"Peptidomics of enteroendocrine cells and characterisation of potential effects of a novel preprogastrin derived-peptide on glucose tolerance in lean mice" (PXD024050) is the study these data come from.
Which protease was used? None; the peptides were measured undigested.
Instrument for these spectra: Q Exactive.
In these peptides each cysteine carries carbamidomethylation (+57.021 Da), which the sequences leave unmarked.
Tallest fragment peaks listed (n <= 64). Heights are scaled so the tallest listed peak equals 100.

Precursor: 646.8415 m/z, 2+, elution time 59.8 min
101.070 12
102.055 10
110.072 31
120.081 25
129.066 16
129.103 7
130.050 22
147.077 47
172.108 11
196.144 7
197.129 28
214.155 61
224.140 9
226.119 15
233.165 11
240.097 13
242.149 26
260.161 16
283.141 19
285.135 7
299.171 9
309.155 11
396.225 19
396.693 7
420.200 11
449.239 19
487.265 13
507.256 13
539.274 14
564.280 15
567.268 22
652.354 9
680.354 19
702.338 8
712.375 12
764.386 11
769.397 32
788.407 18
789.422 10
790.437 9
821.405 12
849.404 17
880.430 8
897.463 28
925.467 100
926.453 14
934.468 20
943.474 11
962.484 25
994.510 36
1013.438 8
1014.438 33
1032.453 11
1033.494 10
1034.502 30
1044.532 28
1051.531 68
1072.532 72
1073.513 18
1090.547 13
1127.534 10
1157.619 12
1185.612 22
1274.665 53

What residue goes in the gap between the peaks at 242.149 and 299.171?
The gap equals 57.022 and corresponds to glycine (G), which has a residue mass of 57.021.

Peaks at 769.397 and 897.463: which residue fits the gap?
Measured gap 128.066 versus residue mass 128.059: a match to glutamine (Q).

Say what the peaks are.
487.27 [y4], 712.38 [y6], 769.40 [y7], 897.46 [y8], 994.51 [y9], 1051.53 [y10], 242.15 [b2], 299.17 [b3], 396.23 [b4], 943.47 [b9], 1090.55 [b10], 880.43 [y8-NH3], 1034.50 [y10-NH3], 224.14 [b2-H2O], 507.26 [b5-NH3], 564.28 [b6-NH3], 788.41 [b8-H2O], 925.47 [b9-H2O], 926.45 [b9-NH3], 1072.53 [b10-H2O], 1073.51 [b10-NH3], 1185.61 [b11-H2O], 101.07 [a1], 214.16 [a2], 226.12 [int(PQ)], 283.14 [int(GPQ)], 285.14 [int(HF)], 420.20 [int(GPQH)], 110.07 [imm. H], 120.08 [imm. F]

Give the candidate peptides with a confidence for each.
QLGPQGPQHFIA 99%

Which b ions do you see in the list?
b2, b3, b4, b9 and b10.

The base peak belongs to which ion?
The ion observed at m/z 925.467 is b9-H2O. It represents the first 9 residues (QLGPQGPQH), charge 1+ after loss of water.